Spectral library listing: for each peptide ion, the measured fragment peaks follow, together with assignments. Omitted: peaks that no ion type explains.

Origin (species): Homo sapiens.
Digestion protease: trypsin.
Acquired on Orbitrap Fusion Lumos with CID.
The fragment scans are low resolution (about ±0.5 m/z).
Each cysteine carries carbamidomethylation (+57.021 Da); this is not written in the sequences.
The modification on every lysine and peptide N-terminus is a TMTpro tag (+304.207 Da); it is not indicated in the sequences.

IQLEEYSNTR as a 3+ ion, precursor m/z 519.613
• 394.90; 60% <b4++>
• 459.36; 49% <b5++>
• 477.30; 37% <y4>
• 513.66; 100% <prec-H2O+++>
• 540.92; 16% <b6++>
• 546.53; 29% <b2>
• 584.53; 22% <b7++>
• 640.32; 34% <y5>
• 659.36; 21% <b3>
• 769.28; 29% <y6>
Probability correct: 99%

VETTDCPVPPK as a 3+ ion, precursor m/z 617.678
• 274.96; 5% <y2++>
• 323.49; 82% <y3++>
• 451.46; 6% <y1>
• 548.46; 8% <y2>
• 549.51; 1% <y2 isotope>
• 554.53; 7% <b7++>
• 595.04; 2% <b8-H2O++>
• 604.12; 100% <b8++>
• 611.92; 4% <prec-H2O+++>
• 645.49; 51% <y3>
• 646.42; 14% <y3 isotope>
• 652.55; 3% <b9++>
• 700.84; 2% <b10++>
• 850.40; 1% <b5>
• 1010.47; 7% <b6>
• 1011.48; 3% <b6 isotope>
• 1206.64; 18% <b8>
• 1207.78; 16% <b8 isotope>
Probability correct: 99%

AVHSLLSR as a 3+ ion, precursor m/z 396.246
• 306.88; 14% <b3++>
• 341.44; 4% <b4-H2O++>
• 350.26; 7% <b4++>
• 356.95; 3% <y6++>
• 375.33; 3% <y3>
• 390.44; 100% <prec-H2O+++>
• 475.34; 11% <b2>
• 476.35; 2% <b2 isotope>
• 488.49; 5% <y4>
• 575.53; 15% <y5>
Probability correct: 99%